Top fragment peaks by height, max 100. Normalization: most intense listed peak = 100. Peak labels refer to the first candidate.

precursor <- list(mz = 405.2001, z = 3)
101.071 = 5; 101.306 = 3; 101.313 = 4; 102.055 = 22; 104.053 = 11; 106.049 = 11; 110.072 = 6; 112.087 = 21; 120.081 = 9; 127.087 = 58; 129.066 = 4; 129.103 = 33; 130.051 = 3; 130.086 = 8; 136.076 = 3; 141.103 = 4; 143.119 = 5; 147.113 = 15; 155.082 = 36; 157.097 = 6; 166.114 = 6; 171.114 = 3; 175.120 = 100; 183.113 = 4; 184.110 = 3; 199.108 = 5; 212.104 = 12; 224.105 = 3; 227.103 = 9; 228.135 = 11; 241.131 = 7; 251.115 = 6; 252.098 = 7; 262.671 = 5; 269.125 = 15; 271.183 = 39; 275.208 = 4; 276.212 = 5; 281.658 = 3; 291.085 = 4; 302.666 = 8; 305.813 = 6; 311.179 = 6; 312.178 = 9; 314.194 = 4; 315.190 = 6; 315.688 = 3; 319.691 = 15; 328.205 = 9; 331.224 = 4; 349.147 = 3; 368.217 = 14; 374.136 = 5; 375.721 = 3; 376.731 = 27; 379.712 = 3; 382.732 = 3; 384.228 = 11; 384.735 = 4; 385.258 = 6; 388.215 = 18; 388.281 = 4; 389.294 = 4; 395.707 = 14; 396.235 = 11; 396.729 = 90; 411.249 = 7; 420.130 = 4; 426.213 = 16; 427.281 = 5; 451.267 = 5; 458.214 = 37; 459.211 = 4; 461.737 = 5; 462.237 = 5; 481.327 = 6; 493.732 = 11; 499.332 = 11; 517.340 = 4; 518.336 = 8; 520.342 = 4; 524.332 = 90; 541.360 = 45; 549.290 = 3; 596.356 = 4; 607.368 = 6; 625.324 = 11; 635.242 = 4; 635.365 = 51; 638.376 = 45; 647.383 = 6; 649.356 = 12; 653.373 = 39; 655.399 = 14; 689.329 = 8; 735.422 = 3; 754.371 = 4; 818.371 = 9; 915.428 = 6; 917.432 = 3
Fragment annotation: y1 = 175.120, y2 = 312.178, y3 = 411.249, y5 = 689.329, y6 = 818.371, y7 = 915.428, y7 2+ = 458.214, y8 2+ = 493.732, b2 = 129.066, b3 = 228.135, y5-CH4SO = 625.324, y6-CH4SO = 754.371, y7-CH4SO 2+ = 426.213, y8-CH4SO 2+ = 461.737, a2 = 101.071, imm(E) = 102.055, imm(M) = 104.053, imm(H) = 110.072, imm(R-NH3) = 112.087, y8-CH4SO 2+ iso1 = 462.237
Best hit: AGVAPEMM[+15.9949]VHR
Estimated probability: 60%
Not ruled out: AGVAPEM[+15.9949]MVHR (confidence 35%)
Source protein: Dihydroxy-acid dehydratase (ilvD, A0A6N7INU7); Position in protein: 390-400; Precursor neutral mass: 1212.578 Da

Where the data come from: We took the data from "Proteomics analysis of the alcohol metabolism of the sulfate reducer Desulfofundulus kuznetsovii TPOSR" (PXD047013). Sample source (organism): Desulfofundulus sp. TPOSR. Sample conditions: strain: TPOSR (DSM 110707); genome: GCF_011393055.1; material: cells; treatment: lactate (20 mM) as electron donor; time: mid-exponential phase. Peptides were produced with trypsin as the protease. Instrument: Orbitrap Exploris 480, HCD.